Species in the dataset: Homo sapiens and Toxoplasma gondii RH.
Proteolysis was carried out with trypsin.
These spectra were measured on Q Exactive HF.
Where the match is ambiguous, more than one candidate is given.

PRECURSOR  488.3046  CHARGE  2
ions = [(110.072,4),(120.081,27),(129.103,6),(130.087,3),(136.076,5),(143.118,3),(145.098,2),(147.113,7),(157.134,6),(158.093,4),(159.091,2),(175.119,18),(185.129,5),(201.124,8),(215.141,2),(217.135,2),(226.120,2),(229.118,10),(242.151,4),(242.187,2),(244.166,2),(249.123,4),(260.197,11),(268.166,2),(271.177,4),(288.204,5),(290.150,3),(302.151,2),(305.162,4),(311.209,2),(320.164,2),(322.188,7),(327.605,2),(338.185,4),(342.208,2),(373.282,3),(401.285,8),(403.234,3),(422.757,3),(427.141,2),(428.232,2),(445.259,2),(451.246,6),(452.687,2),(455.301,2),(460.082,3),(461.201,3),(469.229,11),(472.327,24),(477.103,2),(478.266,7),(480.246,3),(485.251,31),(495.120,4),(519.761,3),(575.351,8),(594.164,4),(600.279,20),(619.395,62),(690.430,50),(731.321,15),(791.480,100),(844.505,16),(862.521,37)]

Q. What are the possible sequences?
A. LATAFALLR
How sure: 0.99

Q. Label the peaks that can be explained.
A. 120.08 = imm F; 157.13 = a_2; 158.09 = y_1-NH3; 175.12 = y_1; 185.13 = b_2; 268.17 = b_3-H2O; 271.18 = y_2-NH3; 288.20 = y_2; 290.15 = int. AFA; 401.29 = y_3; 403.23 = int. AFAL; 422.76 = y_8-H2O^2; 455.30 = y_4-NH3; 472.33 = y_4; 619.40 = y_5; 690.43 = y_6; 791.48 = y_7; 844.51 = y_8-H2O; 862.52 = y_8

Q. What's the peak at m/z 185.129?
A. The ion observed at m/z 185.129 is b_2. It represents the first 2 residues (LA), charge 1+.

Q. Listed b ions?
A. b2.

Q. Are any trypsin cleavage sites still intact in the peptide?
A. No missed cleavages.

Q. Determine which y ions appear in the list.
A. y1, y2, y3, y4, y5, y6, y7 and y8.